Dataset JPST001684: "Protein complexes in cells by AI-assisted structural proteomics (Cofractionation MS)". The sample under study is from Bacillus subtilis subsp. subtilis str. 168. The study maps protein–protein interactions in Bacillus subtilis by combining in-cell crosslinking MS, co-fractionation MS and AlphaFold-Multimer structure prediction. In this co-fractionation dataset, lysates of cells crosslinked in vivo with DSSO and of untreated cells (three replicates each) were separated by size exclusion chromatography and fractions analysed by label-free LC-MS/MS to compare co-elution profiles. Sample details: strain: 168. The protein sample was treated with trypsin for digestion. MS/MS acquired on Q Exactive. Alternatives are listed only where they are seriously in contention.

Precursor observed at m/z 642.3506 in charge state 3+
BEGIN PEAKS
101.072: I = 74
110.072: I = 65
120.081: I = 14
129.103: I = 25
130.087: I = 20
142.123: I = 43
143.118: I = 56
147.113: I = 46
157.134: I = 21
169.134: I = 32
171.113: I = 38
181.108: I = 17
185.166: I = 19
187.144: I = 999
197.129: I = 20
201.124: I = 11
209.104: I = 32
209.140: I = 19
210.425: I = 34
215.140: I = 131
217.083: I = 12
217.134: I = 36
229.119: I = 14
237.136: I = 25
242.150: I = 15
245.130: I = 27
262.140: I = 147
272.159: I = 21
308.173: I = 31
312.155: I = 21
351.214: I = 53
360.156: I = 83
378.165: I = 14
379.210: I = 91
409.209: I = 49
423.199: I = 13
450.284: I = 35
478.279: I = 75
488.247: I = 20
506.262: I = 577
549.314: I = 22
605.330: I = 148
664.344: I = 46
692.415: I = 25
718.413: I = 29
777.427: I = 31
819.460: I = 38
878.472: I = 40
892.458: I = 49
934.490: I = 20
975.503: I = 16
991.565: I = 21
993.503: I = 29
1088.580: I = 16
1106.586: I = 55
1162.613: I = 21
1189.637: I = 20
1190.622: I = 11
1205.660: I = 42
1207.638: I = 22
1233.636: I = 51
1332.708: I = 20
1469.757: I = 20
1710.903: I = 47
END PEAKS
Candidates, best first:
* TIGLAHVADLDTIVPFDK - 0.99
PTMs: none
Formula: C88H141N21O27
Calculated mass: 1924.0306 Da
Precursor error: -0.3 ppm
Matched intensity: 83%
Bond coverage: 15 of 17
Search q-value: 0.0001
Protein match: Methylthioribose kinase (mtnK, O31663)
Taxon: Bacillus subtilis
Ion assignments: {"147.113": "y1 +K", "262.140": "y2 +D", "409.209": "y3 +F", "506.262": "y4 +P", "605.330": "y5 +V", "718.413": "y6 +I", "819.460": "y7 +T", "934.490": "y8 +D", "1162.613": "y10 +DL", "1233.636": "y11 +A", "1332.708": "y12 +V", "1469.757": "y13 +H", "1710.903": "y16 +GLA", "215.140": "b2 +TI", "272.159": "b3 +G", "692.415": "b7", "878.472": "b9 +AD", "991.565": "b10 +L", "1106.586": "b11 +D", "1207.638": "b12 +T", "129.103": "y1-H2O", "130.087": "y1-NH3", "488.247": "y4-H2O", "197.129": "b2-H2O", "1088.580": "b11-H2O", "1189.637": "b12-H2O", "187.144": "a2", "143.118": "int(IG-CO)", "171.113": "int(IG)", "181.108": "int(AH-CO)", "201.124": "int(DL-CO)", "209.104": "int(AH)", "209.140": "int(HV-CO)", "217.083": "int(DT)", "217.134": "int(PF-CO)", "229.119": "int(DL)", "237.136": "int(HV)", "242.150": "int(GLA)", "245.130": "int(PF)", "308.173": "int(AHV)", "360.156": "int(PFD)", "379.210": "int(GLAH)", "423.199": "int(HVAD)", "110.072": "immonium H", "120.081": "immonium F"}